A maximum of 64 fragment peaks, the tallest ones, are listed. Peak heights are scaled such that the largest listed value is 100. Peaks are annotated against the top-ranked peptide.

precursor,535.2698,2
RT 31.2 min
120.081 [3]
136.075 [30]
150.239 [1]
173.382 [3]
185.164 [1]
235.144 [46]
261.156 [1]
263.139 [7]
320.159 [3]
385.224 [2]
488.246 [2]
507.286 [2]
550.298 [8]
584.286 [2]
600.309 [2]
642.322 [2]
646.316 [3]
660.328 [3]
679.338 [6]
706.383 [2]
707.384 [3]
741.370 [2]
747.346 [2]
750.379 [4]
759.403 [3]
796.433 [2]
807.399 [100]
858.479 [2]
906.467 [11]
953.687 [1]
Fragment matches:
* 550.298 = y4
* 679.338 = y5
* 750.379 = y6
* 807.399 = y7
* 906.467 = y8
* 263.139 = b2
* 320.159 = b3
* 235.144 = a2
* 120.081 = Imm-F
* 136.075 = Imm-Y
Leading candidate: YVGAELRDF - 99%
PTMs: none; Elemental formula: C49H72N12O15; Mass error: +1.0 ppm; Organism: Ferrimicrobium acidiphilum; Specificity: one end was not made by the enzyme

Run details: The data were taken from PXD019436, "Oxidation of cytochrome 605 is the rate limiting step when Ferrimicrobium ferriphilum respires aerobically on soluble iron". The sample was sourced from Ferrimicrobium acidiphilum DSM 19497. Sample conditions: strain: DSM 19497; material: cells. The proteins underwent trypsin digestion. Instrument used: Orbitrap Fusion. Fragmentation used: HCD.